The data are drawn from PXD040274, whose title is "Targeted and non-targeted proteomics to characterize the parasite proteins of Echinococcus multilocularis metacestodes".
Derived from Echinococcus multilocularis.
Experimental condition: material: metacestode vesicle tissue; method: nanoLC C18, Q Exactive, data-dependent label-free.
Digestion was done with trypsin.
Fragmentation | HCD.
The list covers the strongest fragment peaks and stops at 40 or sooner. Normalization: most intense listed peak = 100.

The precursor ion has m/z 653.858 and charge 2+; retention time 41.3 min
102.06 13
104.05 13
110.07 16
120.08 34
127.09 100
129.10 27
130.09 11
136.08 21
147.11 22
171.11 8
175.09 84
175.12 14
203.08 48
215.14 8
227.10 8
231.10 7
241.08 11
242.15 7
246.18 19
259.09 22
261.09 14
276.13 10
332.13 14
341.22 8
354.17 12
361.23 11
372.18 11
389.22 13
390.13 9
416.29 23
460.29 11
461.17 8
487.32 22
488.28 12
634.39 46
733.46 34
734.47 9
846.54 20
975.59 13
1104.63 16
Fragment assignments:
* 102.06 = imm. E
* 104.05 = imm. M
* 120.08 = imm. F
* 129.10 = y1-18
* 130.09 = y1-17
* 147.11 = y1
* 171.11 = int. GL
* 175.09 = a2
* 203.08 = b2
* 231.10 = int. EE-28
* 241.08 = int. EE-18
* 242.15 = int. AGL
* 246.18 = y2
* 259.09 = int. EE
* 261.09 = int. ME
* 276.13 = int. FAG
* 332.13 = b3
* 341.22 = int. AGLV
* 354.17 = int. EEL-18
* 372.18 = int. EEL
* 389.22 = int. FAGL
* 390.13 = int. MEE
* 416.29 = y4
* 461.17 = b4
* 487.32 = y5
* 634.39 = y6
* 733.46 = y7
* 846.54 = y8
* 975.59 = y9
* 1104.63 = y10
Interpretation: AMEELVFAGLVK
Chance of being right: 0.99
Chemical formula: C60H99N13O17S | Theoretical neutral mass: 1305.7003 Da | Bonds covered: 9 of 11 | From protein: Aldo keto reductase family 1 member B4 (EmuJ_000156400, A0A087VZW9) | Protein positions: 175-186 | Observed mass: 1305.701 Da | Order not fixed by the main ion series: A1-M2, G9-L10